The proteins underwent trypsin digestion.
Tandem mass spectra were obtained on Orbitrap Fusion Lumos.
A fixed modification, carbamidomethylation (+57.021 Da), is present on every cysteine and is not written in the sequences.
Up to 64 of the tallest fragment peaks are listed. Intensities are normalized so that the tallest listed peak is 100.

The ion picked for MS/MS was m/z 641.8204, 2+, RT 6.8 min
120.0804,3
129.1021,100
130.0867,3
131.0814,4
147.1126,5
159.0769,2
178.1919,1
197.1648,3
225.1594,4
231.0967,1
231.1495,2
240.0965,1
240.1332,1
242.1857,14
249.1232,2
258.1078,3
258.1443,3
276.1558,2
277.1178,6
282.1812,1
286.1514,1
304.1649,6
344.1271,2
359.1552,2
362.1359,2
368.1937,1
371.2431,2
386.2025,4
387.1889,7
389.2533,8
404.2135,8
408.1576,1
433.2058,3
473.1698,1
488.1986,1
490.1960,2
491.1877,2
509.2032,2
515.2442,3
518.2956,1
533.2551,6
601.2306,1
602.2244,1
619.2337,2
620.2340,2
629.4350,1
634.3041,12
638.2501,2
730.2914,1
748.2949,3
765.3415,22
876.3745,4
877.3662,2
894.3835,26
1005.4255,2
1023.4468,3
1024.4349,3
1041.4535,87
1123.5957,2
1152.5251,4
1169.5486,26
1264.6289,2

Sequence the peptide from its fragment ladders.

For precursor m/z 641.8204 and charge 2+: neutral mass 1281.626 Da.

y ions read from the C-terminal end; the starting point is water plus a proton (19.018):
y1 147.1126: +128.0948 = K
y2 276.1558: +129.0432 = E
y3 404.2135: +128.0577 = Q
y4 533.2551: +129.0416 = E
y5 634.3041: +101.0490 = T
y6 765.3415: +131.0374 = M
y7 894.3835: +129.0420 = E
y8 1041.4535: +147.0700 = F
y9 1169.5486: +128.0951 = K
Subtract the last y ion from the whole peptide (MH+): 113.08 = L/I

Starting from a proton (1.007), the b series reads from the N-terminus:
b2 242.1857: +241.1784 = possibly K + L/I (order not shown)
b3 389.2533: +147.0676 = F
b4 518.2956: +129.0423 = E

The spectrum is assigned to LKFEMTEQEK, calculated mass 1281.627 Da. These steps cannot tell L from I.

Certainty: 99%
Fragment annotation:
mz,ion
147.1126,y1
276.1558,y2
404.2135,y3
533.2551,y4
634.3041,y5
765.3415,y6
894.3835,y7
1041.4535,y8
1169.5486,y9
242.1857,b2
389.2533,b3
518.2956,b4
129.1021,y1-18
130.0867,y1-17
258.1443,y2-18
386.2025,y3-18
387.1889,y3-17
515.2442,y4-18
876.3745,y7-18
877.3662,y7-17
1023.4468,y8-18
1024.4349,y8-17
1152.5251,y9-17
225.1594,b2-17
371.2431,b3-18
231.0967,internal TE
240.0965,internal EQ-18
249.1232,internal FE-28
258.1078,internal EQ
277.1178,internal FE
344.1271,internal EMT-18
359.1552,internal TEQ
362.1359,internal EMT
408.1576,internal FEM
488.1986,internal TEQE
490.1960,internal MTEQ
509.2032,internal FEMT
120.0804,imm. F